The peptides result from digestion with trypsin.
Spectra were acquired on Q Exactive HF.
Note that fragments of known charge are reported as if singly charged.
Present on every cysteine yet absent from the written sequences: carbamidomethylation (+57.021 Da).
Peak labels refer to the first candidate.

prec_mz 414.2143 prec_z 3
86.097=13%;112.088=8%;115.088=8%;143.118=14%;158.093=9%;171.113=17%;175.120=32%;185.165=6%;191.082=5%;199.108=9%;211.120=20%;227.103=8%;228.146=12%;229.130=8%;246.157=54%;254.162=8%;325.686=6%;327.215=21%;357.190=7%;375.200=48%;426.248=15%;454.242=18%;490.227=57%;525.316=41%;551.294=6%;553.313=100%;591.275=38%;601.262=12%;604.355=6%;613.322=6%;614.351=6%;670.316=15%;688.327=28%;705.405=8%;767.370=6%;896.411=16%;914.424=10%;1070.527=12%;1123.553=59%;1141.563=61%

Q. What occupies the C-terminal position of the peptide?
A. R = arginine.

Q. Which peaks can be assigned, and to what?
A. y_1 +R 175.12, y_2 +A 246.16, y_3 +E 375.20, y_4 +D 490.23, y_5 +T 591.28, y_6 +P 688.33, y_8 +PE 914.42, y_9 +R 1070.53, y_10 +A 1141.56, b_2 +VA 171.11, b_3 +R 327.22, b_5 +PE 553.31, b_6++ +P 325.69, y_1-NH3 158.09, y_2-H2O 228.15, y_2-NH3 229.13, y_3-H2O 357.19, y_6-H2O 670.32, y_8-H2O 896.41, y_10-H2O 1123.55, a_2 143.12, a_5 525.32, internal PT 199.11, internal PE 227.10, internal RP 254.16, internal ARPE 454.24, imm R-NH3 112.09

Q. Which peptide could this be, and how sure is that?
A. VARPEPTDEAR (prob. 99%)

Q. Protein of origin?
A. Phosphoenolpyruvate carboxylase (ppc, A0ABY3Z4W4), residues 201 to 211.

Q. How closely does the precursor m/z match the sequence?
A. Theoretical m/z = 414.2142, thus error = +0.2 ppm.